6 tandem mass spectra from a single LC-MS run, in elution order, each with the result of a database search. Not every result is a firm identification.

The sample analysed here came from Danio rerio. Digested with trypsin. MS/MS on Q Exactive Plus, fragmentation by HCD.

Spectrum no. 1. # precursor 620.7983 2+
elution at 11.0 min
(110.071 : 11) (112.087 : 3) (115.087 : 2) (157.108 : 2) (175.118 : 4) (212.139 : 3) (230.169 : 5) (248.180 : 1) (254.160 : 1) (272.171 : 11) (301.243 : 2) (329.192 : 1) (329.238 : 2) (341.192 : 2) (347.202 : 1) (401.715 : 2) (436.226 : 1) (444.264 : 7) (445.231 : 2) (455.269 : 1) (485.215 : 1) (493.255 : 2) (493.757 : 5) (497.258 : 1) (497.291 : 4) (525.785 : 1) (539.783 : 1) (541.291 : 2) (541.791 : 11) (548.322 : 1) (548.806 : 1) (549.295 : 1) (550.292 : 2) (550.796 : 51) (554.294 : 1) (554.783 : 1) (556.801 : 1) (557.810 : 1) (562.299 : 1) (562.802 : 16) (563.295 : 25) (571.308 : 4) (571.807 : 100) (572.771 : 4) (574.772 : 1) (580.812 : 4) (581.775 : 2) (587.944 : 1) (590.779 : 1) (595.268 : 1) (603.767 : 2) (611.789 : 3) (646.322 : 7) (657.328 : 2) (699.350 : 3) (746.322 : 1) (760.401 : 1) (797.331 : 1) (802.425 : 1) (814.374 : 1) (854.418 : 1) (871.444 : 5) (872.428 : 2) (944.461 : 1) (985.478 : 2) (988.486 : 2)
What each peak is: 175.118 y1 | 272.171 y2 | 595.268 y4 | 797.331 y6 | 329.238 b1 | 444.264 b2 | 646.322 b4 | 802.425 b5 | 401.715 b5²⁺ | 485.215 b6²⁺ | 157.108 y1-H2O | 254.160 y2-H2O | 341.192 y3-H3PO4 | 497.291 y4-H3PO4 | 699.350 y6-H3PO4 | 814.374 y7-H3PO4 | 871.444 b6-H3PO4 | 436.226 b6-H3PO4²⁺ | 301.243 a1 | 571.807 prec-H3PO4²⁺ | 611.789 prec-H2O²⁺ | 112.087 Imm-R-NH3 | 230.169 intact tag
Peptide call: [TMT6plex]-VDSDRS[Phospho]PR (confidence 99%)
Formula: C44[13C]4H83N15[15N]O20P
Matched intensity: 49%
From protein: Lipase maturation factor (lmf2b, F1Q4Q4)
Protein's organism: Danio rerio

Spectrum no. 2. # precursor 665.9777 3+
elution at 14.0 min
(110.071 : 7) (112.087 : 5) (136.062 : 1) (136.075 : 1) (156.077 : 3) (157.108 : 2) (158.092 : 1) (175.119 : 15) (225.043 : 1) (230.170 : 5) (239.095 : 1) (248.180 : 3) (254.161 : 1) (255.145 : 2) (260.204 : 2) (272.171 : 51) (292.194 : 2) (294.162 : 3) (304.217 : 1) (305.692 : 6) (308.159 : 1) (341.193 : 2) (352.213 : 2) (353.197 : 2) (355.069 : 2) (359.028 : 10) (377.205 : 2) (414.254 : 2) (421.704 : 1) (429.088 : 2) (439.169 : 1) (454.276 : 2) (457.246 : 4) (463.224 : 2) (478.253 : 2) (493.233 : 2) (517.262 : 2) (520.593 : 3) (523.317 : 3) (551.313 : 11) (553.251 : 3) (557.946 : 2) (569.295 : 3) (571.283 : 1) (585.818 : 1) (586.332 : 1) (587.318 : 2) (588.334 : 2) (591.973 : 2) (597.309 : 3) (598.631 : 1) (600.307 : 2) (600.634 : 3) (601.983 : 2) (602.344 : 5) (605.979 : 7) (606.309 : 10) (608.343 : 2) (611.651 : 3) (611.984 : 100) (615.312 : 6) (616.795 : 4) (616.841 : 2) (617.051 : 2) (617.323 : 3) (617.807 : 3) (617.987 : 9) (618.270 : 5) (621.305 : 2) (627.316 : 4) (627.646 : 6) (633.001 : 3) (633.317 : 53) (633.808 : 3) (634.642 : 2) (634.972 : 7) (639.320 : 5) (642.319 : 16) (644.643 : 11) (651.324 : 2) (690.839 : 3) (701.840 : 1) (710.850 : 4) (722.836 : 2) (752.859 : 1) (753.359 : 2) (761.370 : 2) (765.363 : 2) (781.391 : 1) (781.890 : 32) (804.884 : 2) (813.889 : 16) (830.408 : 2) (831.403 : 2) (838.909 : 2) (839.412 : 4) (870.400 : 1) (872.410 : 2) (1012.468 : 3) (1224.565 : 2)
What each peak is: 175.119 y1 | 272.171 y2 | 439.169 y3 | 377.205 b1 | 478.253 b2 | 615.312 b3 | 308.159 b3²⁺ | 493.233 b7²⁺ | 722.836 b11²⁺ | 157.108 y1-H2O | 158.092 y1-NH3 | 254.161 y2-H2O | 255.145 y2-NH3 | 341.193 y3-H3PO4 | 454.276 y4-H3PO4 | 305.692 y5-H3PO4²⁺ | 457.246 y8-H3PO4²⁺ | 642.319 y12-H3PO4²⁺ | 710.850 y13-H3PO4²⁺ | 761.370 y14-H3PO4²⁺ | 414.254 b2-CH4SO | 551.313 b3-CH4SO | 1224.565 b10-CH4SO | 813.889 b13-H3PO4²⁺ | 587.318 a3 | 633.317 prec-H3PO4³⁺ | 644.643 prec-CH4SO³⁺ | 110.071 Imm-H | 112.087 Imm-R-NH3 | 230.170 intact tag
Peptide call: [TMT6plex]-M[Oxidation]THPGSETSDRIS[Phospho]PR (confidence 99%)
Formula: C75[13C]4H132N24[15N]O31PS
Matched intensity: 42%
From protein: Scm-like with four MBT domains protein 2 isoform X1 (sfmbt2, A0A8M2BC60)
Protein's organism: Danio rerio

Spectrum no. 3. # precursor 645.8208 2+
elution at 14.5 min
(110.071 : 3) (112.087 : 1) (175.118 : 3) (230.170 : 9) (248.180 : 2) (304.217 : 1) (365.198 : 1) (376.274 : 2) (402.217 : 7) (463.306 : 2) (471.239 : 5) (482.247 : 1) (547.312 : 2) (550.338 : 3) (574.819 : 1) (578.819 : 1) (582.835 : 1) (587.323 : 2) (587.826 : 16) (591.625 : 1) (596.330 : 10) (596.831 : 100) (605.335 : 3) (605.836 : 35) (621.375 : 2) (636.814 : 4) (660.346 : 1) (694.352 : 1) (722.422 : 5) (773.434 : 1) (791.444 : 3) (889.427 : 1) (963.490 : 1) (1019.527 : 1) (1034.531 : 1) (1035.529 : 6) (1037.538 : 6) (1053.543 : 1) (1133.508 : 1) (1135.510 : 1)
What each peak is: 376.274 y1 | 463.306 y2 | 550.338 y3 | 621.375 y4 | 722.422 y5 | 889.427 y6 | 402.217 b2 | 791.444 y6-H3PO4 | 471.239 b3-H3PO4 | 596.831 prec-H3PO4²⁺ | 636.814 prec-H2O²⁺ | 230.170 intact tag
Peptide call: [TMT6plex]-GDS[Phospho]TASSK[TMT6plex] (confidence 99%)
Formula: C44[13C]8H90N11[15N]2O22P
Matched intensity: 57%
From protein: R3H domain-containing protein 1 isoform X1 (r3hdm1, A0AC58IGU8)
Protein's organism: Danio rerio

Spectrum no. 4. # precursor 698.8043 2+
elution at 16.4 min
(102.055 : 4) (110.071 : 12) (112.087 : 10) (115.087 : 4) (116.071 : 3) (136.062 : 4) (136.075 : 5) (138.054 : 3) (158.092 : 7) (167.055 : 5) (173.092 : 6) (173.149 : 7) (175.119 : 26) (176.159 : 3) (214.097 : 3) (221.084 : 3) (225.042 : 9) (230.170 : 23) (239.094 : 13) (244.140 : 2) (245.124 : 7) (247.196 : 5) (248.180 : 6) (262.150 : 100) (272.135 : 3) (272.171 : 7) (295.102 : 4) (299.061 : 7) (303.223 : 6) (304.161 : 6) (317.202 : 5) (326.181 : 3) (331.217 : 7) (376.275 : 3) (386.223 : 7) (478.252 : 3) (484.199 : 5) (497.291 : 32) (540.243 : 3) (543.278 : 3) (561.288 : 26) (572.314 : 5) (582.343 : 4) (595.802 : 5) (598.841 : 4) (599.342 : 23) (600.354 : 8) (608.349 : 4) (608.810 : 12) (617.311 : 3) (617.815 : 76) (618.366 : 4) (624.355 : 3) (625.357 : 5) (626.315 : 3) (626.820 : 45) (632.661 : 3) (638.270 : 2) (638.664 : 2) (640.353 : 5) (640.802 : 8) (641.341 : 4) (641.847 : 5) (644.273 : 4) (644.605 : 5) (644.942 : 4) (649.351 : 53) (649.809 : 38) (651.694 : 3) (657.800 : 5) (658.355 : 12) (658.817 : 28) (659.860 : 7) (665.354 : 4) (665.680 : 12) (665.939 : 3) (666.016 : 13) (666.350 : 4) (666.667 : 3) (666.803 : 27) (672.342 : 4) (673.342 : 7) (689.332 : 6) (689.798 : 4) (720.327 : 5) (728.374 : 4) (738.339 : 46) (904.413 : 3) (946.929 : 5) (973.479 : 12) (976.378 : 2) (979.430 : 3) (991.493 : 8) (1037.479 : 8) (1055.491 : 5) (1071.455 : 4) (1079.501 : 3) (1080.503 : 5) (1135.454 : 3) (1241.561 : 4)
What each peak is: 175.119 y1 | 262.150 y2 | 540.243 y4 | 738.339 y6 | 331.217 b1 | 478.252 b2 | 1135.454 b7 | 158.092 y1-NH3 | 244.140 y2-H2O | 245.124 y2-NH3 | 720.327 y6-H2O | 561.288 b3-H3PO4 | 1037.479 b7-H3PO4 | 1071.455 b7-CH4SO | 303.223 a1 | 649.809 prec-H3PO4²⁺ | 666.803 prec-CH4SO²⁺ | 689.798 prec-H2O²⁺ | 112.087 Imm-R-NH3 | 136.075 Imm-Y | 230.170 intact tag
Peptide call: [TMT6plex]-TM[Oxidation]T[Phospho]PTYDSR (confidence 99%)
Formula: C52[13C]4H91N13[15N]O23PS
Matched intensity: 36%
From protein: Fermitin family homolog 2 (fermt2, F1Q8X5)
Protein's organism: Danio rerio

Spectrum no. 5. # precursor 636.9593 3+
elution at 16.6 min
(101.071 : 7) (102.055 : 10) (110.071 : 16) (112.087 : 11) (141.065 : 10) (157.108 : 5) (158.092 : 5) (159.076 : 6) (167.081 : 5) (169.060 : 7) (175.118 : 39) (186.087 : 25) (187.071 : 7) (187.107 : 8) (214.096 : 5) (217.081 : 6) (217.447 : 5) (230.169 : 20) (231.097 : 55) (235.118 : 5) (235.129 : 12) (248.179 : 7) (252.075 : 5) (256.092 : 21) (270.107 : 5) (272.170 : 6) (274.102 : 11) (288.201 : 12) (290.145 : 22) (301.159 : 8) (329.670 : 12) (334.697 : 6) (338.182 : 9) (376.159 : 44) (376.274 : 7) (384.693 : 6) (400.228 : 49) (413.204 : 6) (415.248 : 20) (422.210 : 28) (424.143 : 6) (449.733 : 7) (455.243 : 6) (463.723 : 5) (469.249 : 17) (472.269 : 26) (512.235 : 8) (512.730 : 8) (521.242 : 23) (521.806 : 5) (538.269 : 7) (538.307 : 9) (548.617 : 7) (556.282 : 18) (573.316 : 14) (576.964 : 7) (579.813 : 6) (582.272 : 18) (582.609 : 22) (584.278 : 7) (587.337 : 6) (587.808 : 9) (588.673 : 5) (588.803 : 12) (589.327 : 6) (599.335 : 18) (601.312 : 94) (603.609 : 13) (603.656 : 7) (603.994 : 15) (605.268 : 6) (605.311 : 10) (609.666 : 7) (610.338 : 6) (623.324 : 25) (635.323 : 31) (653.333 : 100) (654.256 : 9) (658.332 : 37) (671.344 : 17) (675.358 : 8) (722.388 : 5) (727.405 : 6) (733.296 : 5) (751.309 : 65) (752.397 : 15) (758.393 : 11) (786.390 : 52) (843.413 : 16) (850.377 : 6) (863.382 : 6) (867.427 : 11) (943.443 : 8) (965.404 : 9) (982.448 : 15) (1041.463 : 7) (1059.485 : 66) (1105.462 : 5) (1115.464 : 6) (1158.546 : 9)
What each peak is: 175.118 y1 | 400.228 y3 | 654.256 y5 | 751.309 y6 | 376.159 y6²⁺ | 850.377 y7 | 965.404 y8 | 415.248 b2 | 472.269 b3 | 601.312 b4 | 658.332 b5 | 786.390 b6 | 843.413 b7 | 1059.485 b9 | 1158.546 b10 | 157.108 y1-H2O | 158.092 y1-NH3 | 469.249 y4-H3PO4 | 235.129 y4-H3PO4²⁺ | 556.282 y5-H3PO4 | 653.333 y6-H3PO4 | 733.296 y6-H2O | 752.397 y7-H3PO4 | 867.427 y8-H3PO4 | 1105.462 y10-H2O | 455.243 b3-NH3 | 573.316 a4 | 758.393 a6 | 141.065 int. GT-H2O | 159.076 int. GT | 169.060 int. GE-H2O | 186.087 int. QG | 187.071 int. GE | 217.081 int. TD | 256.092 int. GTD-H2O | 274.102 int. GTD | 413.204 int. TDVP | 101.071 Imm-Q | 102.055 Imm-E | 112.087 Imm-R-NH3 | 230.169 intact tag
Peptide call: [TMT6plex]-GQGEGQGTDVPSS[Phospho]PQR (confidence 99%)
Formula: C71[13C]4H123N23[15N]O32P
Matched intensity: 59%
From protein: Zinc finger, C3HC-type containing 1 (zc3hc1, Q08BA2)
Protein's organism: Danio rerio

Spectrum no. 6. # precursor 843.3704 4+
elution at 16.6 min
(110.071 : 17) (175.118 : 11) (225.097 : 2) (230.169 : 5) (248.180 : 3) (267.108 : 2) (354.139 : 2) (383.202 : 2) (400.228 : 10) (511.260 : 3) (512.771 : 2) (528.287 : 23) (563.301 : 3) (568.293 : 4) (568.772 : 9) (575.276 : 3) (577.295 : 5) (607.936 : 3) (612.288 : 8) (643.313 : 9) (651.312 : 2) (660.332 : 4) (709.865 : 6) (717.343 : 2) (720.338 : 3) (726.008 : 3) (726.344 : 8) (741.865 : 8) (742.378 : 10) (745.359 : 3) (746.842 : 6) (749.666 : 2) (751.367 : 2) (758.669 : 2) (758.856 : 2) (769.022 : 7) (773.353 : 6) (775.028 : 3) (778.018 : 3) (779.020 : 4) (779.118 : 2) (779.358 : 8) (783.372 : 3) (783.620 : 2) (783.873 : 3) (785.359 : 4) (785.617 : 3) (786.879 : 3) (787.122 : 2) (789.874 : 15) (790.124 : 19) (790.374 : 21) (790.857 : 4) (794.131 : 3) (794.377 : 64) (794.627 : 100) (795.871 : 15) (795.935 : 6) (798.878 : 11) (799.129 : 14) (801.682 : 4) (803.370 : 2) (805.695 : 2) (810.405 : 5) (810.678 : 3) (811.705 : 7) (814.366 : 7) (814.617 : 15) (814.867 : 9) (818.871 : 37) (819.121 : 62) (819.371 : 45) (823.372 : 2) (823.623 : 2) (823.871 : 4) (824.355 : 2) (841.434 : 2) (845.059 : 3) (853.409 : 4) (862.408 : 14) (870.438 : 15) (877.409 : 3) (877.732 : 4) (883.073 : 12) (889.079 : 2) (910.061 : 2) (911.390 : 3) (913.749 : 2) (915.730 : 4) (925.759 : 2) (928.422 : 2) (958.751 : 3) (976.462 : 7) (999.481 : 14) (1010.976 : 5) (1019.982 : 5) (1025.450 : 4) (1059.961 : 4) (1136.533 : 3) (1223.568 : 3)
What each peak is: 175.118 y1 | 400.228 y3 | 528.287 y4 | 643.313 y5 | 742.378 y6 | 870.438 y7 | 999.481 y8 | 1136.533 y9 | 568.772 y9²⁺ | 1223.568 y10 | 612.288 y10²⁺ | 726.344 y12²⁺ | 928.422 y16²⁺ | 841.434 b6 | 383.202 y3-NH3 | 511.260 y4-NH3 | 853.409 y7-NH3 | 717.343 y12-H2O²⁺ | 577.295 b9-H3PO4²⁺ | 911.390 b15-H3PO4²⁺ | 1025.450 b17-H3PO4²⁺ | 818.871 prec-H3PO4⁴⁺ | 354.139 int. ESH | 110.071 Imm-H | 230.169 intact tag | 819.121 prec-H3PO4⁴⁺ iso1 | 819.371 prec-H3PO4⁴⁺ iso2
Peptide call: [TMT6plex]-SQATSHSRS[Phospho]PS[Phospho]TTSDVESHEQVDQPQR (confidence 25%); alternatively [TMT6plex]-S[Phospho]QATSHSRSPS[Phospho]TTSDVESHEQVDQPQR (confidence 10%); alternatively [TMT6plex]-SQATSHS[Phospho]RSPS[Phospho]TTSDVESHEQVDQPQR (confidence 10%); alternatively [TMT6plex]-SQATSHSRS[Phospho]PSTTS[Phospho]DVESHEQVDQPQR (confidence 10%)